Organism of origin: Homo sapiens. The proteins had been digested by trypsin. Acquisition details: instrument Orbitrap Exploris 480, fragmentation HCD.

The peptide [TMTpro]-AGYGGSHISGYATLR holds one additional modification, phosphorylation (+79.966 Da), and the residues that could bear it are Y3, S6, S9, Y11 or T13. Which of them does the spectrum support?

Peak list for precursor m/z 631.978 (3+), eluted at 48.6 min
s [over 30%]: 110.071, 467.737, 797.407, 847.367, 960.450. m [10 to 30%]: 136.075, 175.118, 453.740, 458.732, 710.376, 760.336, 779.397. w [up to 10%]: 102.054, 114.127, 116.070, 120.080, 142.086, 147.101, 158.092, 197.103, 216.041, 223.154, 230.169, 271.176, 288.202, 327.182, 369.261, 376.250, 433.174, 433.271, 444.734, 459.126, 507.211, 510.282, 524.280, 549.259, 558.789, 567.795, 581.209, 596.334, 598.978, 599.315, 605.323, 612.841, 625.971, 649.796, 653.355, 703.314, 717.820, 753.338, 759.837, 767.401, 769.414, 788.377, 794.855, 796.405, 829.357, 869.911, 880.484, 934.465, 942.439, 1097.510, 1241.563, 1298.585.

Modification site Y11, peptide [TMTpro]-AGYGGSHISGY[Phospho]ATLR. Y11, not S9, is consistent with b9 2+ at 567.795, y5 at 703.314 and y6 at 760.336. b11 2+ at 717.820 and b12 2+ at 753.338 can be matched with the modification on Y11, but not with it on T13. What is seen for b6 at 797.407, y7 at 847.367 and y8 at 960.450 fits Y11 and does not fit S6.

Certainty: 0.99
Peak assignments: immonium H at 110.071, y7 at 847.367, b6 at 797.407, y8 at 960.450, b7 2+ at 467.737, y1 at 175.118, b5 at 710.376, y6 at 760.336, b7-H2O 2+ at 458.732, b6-H2O at 779.397, immonium Y at 136.075, a6 at 769.414, y9 2+ at 549.259, parent-H3PO4 3+ at 599.315, y7-H2O at 829.357, parent-H2O 3+ at 625.971, b7 at 934.465, b3 at 596.334, y2 at 288.202, y8-H2O at 942.439, b8 2+ at 524.280, y9 at 1097.510, b1 at 376.250, b4 at 653.355, b2 at 433.271, b11 2+ at 717.820, y12 at 1298.585, y2-NH3 at 271.176, y1-NH3 at 158.092, y5 at 703.314, b12 2+ at 753.338, y12 2+ at 649.796, y14 2+ at 759.837, y11 at 1241.563, immonium Y(ph) at 216.041, b9-H2O 2+ at 558.789, b9 2+ at 567.795, internal SGY[Phospho]A at 459.126, b13-H2O 2+ at 794.855